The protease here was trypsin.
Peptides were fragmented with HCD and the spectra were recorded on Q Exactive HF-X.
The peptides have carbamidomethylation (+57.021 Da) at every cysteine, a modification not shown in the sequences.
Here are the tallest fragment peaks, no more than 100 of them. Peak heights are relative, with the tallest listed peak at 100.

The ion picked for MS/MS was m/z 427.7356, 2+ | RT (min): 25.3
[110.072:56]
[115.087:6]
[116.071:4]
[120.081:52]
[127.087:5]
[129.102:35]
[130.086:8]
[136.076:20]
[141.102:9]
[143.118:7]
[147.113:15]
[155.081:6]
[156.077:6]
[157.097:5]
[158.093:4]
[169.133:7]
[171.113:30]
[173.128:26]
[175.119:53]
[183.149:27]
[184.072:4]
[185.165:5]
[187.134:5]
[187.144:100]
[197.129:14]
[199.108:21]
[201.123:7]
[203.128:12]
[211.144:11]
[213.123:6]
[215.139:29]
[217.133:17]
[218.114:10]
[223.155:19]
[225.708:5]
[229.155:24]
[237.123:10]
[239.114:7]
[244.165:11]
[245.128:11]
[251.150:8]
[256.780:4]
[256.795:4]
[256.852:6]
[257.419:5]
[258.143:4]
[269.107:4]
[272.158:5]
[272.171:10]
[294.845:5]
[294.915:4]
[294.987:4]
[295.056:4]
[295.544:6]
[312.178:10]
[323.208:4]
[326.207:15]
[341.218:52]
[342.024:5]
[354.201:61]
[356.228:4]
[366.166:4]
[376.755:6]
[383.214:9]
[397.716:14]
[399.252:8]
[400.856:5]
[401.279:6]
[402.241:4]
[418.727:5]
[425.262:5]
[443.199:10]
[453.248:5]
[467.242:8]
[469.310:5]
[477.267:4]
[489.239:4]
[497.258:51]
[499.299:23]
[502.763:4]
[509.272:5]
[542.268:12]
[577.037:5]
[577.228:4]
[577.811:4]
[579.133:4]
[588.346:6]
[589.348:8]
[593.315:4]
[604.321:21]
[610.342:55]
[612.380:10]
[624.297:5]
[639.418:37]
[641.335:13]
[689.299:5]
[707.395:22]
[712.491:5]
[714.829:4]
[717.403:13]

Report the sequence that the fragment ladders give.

From precursor m/z 427.7356 and charge 2+, the neutral mass comes to 853.457 Da.

The y series is read from the C-terminus and starts from water plus a proton (19.018):
y1 175.119: +156.101 = R
y2 312.178: +137.059 = H
y3 383.214: +71.036 = A
y4 497.258: +114.044 = N
y5 610.342: +113.084 = L/I
y6 707.395: +97.053 = P
Gap between the last y ion and the whole peptide (MH+): 147.07 = F

The peptide that matches is FPLNAHR, with a calculated mass of 853.456 Da. Telling L from I takes more than these masses.

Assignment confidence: very high, 99%
Assignments: 175.119 y1 | 312.178 y2 | 383.214 y3 | 497.258 y4 | 610.342 y5 | 707.395 y6 | 354.201 y6++ | 245.128 b2 | 158.093 y1-NH3 | 593.315 y5-NH3 | 217.133 a2 | 418.727 parent-H2O++ | 110.072 imm. H | 120.081 imm. F